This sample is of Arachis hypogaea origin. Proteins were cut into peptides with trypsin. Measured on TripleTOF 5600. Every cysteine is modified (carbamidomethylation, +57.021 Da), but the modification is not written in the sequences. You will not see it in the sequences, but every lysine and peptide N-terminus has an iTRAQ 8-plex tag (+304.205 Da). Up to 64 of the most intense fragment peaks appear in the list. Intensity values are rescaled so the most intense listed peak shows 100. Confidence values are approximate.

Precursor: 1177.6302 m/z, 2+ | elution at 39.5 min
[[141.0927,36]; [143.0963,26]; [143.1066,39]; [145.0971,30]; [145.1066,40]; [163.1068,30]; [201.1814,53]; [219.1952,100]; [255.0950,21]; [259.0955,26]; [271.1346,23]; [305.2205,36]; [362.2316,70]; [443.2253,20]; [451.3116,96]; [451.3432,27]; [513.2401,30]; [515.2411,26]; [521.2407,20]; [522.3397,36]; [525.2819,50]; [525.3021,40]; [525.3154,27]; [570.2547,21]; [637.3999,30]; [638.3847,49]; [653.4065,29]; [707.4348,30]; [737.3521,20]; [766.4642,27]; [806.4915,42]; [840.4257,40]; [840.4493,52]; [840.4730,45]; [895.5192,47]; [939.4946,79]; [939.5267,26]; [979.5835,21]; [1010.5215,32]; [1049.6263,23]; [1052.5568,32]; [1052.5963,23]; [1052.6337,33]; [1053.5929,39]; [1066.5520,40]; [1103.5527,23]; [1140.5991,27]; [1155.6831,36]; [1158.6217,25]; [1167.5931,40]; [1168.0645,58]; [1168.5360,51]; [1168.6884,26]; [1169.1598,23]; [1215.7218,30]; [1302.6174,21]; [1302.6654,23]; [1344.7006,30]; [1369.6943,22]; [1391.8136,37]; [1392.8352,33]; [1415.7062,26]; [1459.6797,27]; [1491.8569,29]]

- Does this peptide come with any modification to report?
  Modifications to report: none.

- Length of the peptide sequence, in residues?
  Its length is 15 residues.

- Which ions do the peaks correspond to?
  {"451.3116": "y1", "653.4065": "y3", "895.5192": "y5", "1302.6654": "y8", "362.2316": "b1", "525.3021": "b2", "638.3847": "b3", "840.4493": "b5", "939.4946": "b6", "1052.5963": "b7", "1344.7006": "b9"}

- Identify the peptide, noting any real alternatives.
  GYISDVIYEDEIMAK (confidence 99%)

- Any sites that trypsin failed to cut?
  There are none.